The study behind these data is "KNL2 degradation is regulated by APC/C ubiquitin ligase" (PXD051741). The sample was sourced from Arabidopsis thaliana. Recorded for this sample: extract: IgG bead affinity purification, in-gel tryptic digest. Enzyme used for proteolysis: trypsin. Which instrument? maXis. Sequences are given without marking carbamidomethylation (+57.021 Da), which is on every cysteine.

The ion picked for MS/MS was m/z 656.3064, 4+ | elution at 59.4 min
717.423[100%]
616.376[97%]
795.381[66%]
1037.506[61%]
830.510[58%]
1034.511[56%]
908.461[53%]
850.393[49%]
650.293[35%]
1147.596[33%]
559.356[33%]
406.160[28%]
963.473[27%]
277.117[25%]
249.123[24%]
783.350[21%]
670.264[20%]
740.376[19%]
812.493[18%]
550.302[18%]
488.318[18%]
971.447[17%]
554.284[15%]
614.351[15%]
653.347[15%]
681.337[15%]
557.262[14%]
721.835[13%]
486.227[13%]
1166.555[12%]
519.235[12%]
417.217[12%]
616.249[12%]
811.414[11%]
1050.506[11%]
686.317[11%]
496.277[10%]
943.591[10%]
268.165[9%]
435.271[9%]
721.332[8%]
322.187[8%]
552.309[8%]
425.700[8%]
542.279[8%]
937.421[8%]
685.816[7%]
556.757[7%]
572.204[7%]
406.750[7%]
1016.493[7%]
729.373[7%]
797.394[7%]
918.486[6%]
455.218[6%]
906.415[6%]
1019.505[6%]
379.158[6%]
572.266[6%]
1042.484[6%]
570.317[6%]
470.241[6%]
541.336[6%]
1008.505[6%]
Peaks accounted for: 417.217 (y4); 486.227 (y9²⁺); 554.284 (y5); 557.262 (y11²⁺); 650.293 (y13²⁺); 653.347 (y6); 670.264 (b7); 685.816 (y14²⁺); 686.317 (y14²⁺ M+1); 721.332 (y15²⁺); 721.835 (y15²⁺ M+1); 740.376 (y7); 783.350 (b8); 811.414 (y8); 937.421 (b10); 971.447 (y9); 1042.484 (y10); 1050.506 (b11)
Rank 1: GDDPDAVIPGLMAAGEAACASVHGANR
ID confidence: 99%
Could also be: -
Molecular formula: C107H172N34O39S2; Theoretical neutral mass: 2621.1962 Da; Precursor error: +0.1 ppm; Protein's organism: Arabidopsis thaliana; Residues the ladder does not order: G1-V7, P9-G10, G15-E16, G24-R27